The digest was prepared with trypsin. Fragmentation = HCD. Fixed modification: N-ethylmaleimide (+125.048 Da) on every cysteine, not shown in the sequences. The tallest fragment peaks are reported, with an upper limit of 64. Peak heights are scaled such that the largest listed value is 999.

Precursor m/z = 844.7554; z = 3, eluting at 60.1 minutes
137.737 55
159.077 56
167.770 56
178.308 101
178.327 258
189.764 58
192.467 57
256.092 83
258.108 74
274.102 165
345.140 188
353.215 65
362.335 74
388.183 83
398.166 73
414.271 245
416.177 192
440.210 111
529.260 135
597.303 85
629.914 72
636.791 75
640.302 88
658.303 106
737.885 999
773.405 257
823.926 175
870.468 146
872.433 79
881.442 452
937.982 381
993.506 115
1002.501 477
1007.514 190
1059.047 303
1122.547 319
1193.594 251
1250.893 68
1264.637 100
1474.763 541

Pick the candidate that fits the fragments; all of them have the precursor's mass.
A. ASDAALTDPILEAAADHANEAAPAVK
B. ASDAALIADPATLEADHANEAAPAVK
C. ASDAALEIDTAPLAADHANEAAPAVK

C
Looking at matched b and y ions, we get 14 for A, 13 for B and 20 for C.

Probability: 99%
Matched peaks:
159.077	b2
256.092	b3-18
258.108	int. DAA
274.102	b3
345.140	b4
388.183	a5
398.166	b5-18
414.271	y4
416.177	b5
529.260	b6
597.303	y12(2+)
658.303	b7
737.885	y15(2+)
773.405	y16(2+)
823.926	y17(2+)
870.468	y9
872.433	y18-18(2+)
881.442	y18(2+)
937.982	y19(2+)
993.506	y20-18(2+)
1002.501	y20(2+)
1059.047	y21(2+)
1122.547	y11
1193.594	y12
1264.637	y13
1474.763	y15